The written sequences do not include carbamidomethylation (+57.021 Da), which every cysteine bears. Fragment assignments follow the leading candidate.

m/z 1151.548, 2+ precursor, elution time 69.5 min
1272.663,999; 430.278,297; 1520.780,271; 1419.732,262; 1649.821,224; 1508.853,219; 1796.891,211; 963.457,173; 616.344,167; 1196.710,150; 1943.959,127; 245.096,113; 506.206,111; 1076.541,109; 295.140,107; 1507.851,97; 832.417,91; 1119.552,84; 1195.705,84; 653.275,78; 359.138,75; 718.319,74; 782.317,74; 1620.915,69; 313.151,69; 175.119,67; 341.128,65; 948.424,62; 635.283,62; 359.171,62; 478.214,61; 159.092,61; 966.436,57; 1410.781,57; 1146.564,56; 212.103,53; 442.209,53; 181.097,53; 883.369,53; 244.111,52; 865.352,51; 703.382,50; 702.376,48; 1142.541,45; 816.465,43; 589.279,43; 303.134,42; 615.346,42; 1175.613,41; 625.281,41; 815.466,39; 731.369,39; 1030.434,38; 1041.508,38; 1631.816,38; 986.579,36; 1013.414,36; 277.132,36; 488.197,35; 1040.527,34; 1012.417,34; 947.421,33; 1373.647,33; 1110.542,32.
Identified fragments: [(175.119, "y1 +R"), (430.278, "y4 +GVV"), (616.344, "y6 +AD"), (731.369, "y7 +D"), (832.417, "y8 +T"), (963.457, "y9 +M"), (1076.541, "y10 +I"), (1175.613, "y11 +V"), (1272.663, "y12 +P"), (1419.732, "y13 +F"), (1520.780, "y14 +T"), (1649.821, "y15 +E"), (1796.891, "y16 +F"), (1943.959, "y17 +F"), (245.096, "b2 +M[Oxidation]P"), (359.138, "b3 +N"), (506.206, "b4 +F"), (653.275, "b5 +F"), (782.317, "b6 +E"), (883.369, "b7 +T"), (1030.434, "b8 +F"), (1631.816, "y15-H2O"), (181.097, "b2-CH4SO"), (295.140, "b3-CH4SO"), (341.128, "b3-H2O"), (442.209, "b4-CH4SO"), (488.197, "b4-H2O"), (589.279, "b5-CH4SO"), (718.319, "b6-CH4SO"), (865.352, "b7-H2O"), (966.436, "b8-CH4SO"), (1012.417, "b8-H2O"), (1013.414, "b8-NH3"), (478.214, "a4"), (625.281, "a5"), (1119.552, "precursor-CH4SO 2+"), (1142.541, "precursor-H2O 2+"), (212.103, "int. PN"), (359.171, "int. PNF"), (635.283, "int. PNFFE")]
Top hit: M[Oxidation]PNFFETFPVIMTDADGVVR - confident
Modifications: oxidation on M1
Explained intensity: 76%
Bonds covered: 15 of 19
Protein: Photosystem II CP47 reaction center protein (psbB, P05429)
Location: 359-378
Species: Synechocystis sp.

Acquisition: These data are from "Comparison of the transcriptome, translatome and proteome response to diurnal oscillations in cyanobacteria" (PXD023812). Derived from Synechocystis sp. PCC 6803 substr. GT-I. Digestion: trypsin. MS instrument: Q Exactive HF | fragmentation: HCD.